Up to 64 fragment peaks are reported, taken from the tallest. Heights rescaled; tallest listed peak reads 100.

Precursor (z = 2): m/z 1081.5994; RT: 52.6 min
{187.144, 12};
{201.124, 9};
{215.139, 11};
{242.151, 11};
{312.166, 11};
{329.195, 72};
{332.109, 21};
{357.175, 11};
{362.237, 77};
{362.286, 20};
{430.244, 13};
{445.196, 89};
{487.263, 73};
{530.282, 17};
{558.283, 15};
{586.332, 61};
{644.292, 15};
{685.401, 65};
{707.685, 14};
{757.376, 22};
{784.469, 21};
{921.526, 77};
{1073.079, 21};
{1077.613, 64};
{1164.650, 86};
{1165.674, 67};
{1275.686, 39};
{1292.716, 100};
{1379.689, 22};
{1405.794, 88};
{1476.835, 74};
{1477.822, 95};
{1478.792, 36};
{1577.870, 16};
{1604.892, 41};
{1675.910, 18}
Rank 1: ITDDIQALQSGVHVVVGTPGR, probability 0.90
Elemental formula: C93H156N28O31 | Precursor error: +16.2 ppm | Cleavages seen: 15 of 20 | Species: Dictyostelium discoideum | Order not fixed by the main ion series: I1-T2, G11-V12, P19-R21
What each peak is:
y3: 329.195
y4: 430.244
y5: 487.263
y6: 586.332
y7: 685.401
y8: 784.469
y9: 921.526
y11: 1077.613
y12: 1164.650
y13: 1292.716
y14: 1405.794
y15: 1476.835
y16: 1604.892
b2: 215.139
b4: 445.196
b5: 558.283
b7: 757.376
b16: 1675.910
y3-NH3: 312.166
y13-NH3: 1275.686
a2: 187.144
a5: 530.282
parent-NH3++: 1073.079
IQ internal: 242.151
TDD internal: 332.109
DIQ internal: 357.175

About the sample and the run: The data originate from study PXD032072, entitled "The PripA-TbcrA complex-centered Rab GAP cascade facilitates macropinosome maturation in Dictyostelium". Sample organism: Dictyostelium discoideum. Proteins were digested with trypsin. The fragmentation method was HCD, and the measurements were made on Q Exactive.